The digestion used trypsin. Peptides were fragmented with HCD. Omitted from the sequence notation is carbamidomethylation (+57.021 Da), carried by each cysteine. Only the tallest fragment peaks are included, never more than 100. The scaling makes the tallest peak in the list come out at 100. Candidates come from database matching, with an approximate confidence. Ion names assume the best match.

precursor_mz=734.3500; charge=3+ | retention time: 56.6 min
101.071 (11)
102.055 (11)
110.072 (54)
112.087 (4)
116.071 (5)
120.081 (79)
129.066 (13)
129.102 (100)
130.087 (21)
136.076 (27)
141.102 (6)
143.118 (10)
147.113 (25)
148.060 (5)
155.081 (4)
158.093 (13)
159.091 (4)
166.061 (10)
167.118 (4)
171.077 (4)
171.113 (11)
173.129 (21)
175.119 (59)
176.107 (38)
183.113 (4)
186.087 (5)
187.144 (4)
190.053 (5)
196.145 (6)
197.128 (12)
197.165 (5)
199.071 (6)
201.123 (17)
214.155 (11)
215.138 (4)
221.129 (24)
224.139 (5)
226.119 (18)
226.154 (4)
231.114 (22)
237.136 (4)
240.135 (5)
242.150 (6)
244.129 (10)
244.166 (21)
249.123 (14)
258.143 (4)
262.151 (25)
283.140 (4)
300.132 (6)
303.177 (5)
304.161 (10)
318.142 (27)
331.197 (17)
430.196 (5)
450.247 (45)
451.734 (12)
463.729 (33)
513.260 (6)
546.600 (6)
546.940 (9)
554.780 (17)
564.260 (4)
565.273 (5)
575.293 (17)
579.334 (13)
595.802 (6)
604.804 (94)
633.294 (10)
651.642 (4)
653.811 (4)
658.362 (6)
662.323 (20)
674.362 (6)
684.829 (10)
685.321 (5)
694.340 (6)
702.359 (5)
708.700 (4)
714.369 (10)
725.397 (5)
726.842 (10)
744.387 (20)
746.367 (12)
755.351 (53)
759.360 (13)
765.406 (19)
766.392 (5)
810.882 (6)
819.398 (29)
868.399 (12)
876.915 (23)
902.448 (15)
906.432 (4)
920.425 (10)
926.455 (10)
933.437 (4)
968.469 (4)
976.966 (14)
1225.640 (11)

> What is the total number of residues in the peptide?
Residues: 19.

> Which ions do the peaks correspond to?
m/z 604.80: y(10)++
m/z 120.08: immonium F
m/z 175.12: y(1)
m/z 755.35: y(13)++
m/z 450.25: y(3)
m/z 819.40: y(14)++
m/z 318.14: b(3)-H2O
m/z 221.13: a(2)
m/z 876.92: y(15)++
m/z 231.11: b(2)-H2O
m/z 662.32: y(11)++
m/z 976.97: y(17)++
m/z 249.12: b(2)
m/z 158.09: y(1)-NH3
m/z 868.40: y(15)-NH3++
m/z 102.06: immonium E
m/z 101.07: immonium Q
m/z 920.43: y(7)-NH3
m/z 726.84: y(12)++
m/z 595.80: y(10)-H2O++
m/z 810.88: y(14)-NH3++
m/z 430.20: internal DKGE
m/z 303.18: y(2)
m/z 565.27: y(4)
m/z 112.09: immonium R-NH3
m/z 653.81: y(11)-NH3++
m/z 968.47: y(17)-NH3++
m/z 283.14: y(4)++
m/z 564.26: b(5)

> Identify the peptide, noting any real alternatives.
FTSLDKGEN(deam)GTLSREDFQR
Confidence: 0.90

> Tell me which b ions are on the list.
b2 and b5.

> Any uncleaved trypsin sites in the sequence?
Missed after K6 and R14; count 2.

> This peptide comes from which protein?
Calcineurin B homologous protein 1 (CHP1, Q99653), residues 35 to 53.